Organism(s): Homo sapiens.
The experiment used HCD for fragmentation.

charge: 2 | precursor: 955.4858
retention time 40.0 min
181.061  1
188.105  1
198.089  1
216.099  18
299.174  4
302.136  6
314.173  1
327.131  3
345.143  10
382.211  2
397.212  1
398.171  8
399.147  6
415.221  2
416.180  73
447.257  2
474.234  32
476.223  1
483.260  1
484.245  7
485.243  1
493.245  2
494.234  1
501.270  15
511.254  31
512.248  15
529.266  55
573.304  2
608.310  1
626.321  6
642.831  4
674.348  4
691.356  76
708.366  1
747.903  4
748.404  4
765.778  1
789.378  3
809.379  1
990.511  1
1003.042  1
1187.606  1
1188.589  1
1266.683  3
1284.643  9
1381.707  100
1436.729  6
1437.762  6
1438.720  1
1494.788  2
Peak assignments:
474.234 → y4
573.304 → y5
674.348 → y6
789.378 → y7
1187.606 → y11
1284.643 → y12
642.831 → y12^2
1381.707 → y13
691.356 → y13^2
1494.788 → y14
747.903 → y14^2
216.099 → b2
345.143 → b3
416.180 → b4
529.266 → b5
626.321 → b6
1436.729 → b14
198.089 → b2-H2O
327.131 → b3-H2O
398.171 → b4-H2O
511.254 → b5-H2O
608.310 → b6-H2O
188.105 → a2
501.270 → a5
302.136 → int. TEA
314.173 → int. EAL
415.221 → int. TEAL
748.404 → y14^2 13C
Interpretation: NTEALPPPTSLDTVPSRD, confident, 99%
Modifications: none | Share of listed intensity explained: 89% | Organism: Homo sapiens | Residues the ladder does not order: N1-T2, P8-L11, P15-D18